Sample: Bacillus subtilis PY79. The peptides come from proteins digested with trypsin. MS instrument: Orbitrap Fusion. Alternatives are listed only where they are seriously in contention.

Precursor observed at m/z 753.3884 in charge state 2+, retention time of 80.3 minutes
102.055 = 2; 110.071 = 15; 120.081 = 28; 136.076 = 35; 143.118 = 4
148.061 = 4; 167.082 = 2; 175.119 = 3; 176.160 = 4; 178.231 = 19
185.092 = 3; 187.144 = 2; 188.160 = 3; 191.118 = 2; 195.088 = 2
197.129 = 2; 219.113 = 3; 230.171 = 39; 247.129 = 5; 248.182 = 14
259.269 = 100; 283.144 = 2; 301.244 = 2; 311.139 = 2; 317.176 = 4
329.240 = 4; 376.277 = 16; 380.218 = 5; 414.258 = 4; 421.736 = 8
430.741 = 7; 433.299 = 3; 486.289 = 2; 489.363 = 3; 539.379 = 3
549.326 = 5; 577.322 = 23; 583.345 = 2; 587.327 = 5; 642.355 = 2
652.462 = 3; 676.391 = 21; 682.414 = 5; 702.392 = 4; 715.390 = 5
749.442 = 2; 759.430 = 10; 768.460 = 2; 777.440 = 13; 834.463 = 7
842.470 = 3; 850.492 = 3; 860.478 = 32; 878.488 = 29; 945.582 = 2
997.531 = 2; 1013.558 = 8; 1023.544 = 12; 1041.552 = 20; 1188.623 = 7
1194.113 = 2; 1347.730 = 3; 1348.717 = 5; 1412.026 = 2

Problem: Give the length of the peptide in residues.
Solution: The peptide is 11 residues long.

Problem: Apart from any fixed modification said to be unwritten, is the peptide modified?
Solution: Yes, this peptide carries a TMT 6/10/11-plex tag on the N-terminus.

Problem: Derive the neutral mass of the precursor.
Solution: 1504.762 Da, obtained as 2 × (m/z − 1.00728).

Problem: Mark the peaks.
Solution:
mz,ion
148.06,y1
247.13,y2
414.26,b2
577.32,b3
676.39,b4
777.44,b5
878.49,b6
1041.55,b7
1188.62,b8
759.43,b5-H2O
860.48,b6-H2O
1023.54,b7-H2O
549.33,a3
749.44,a5
850.49,a6
1013.56,a7
191.12,internal FA-CO
219.11,internal FA
283.14,internal YF-CO
311.14,internal YF
102.06,immonium E
120.08,immonium F
136.08,immonium Y
230.17,tag ion

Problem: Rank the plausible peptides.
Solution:
* (tmt)-PSYVTTYFAVE, 99%

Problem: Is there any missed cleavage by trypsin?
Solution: Zero.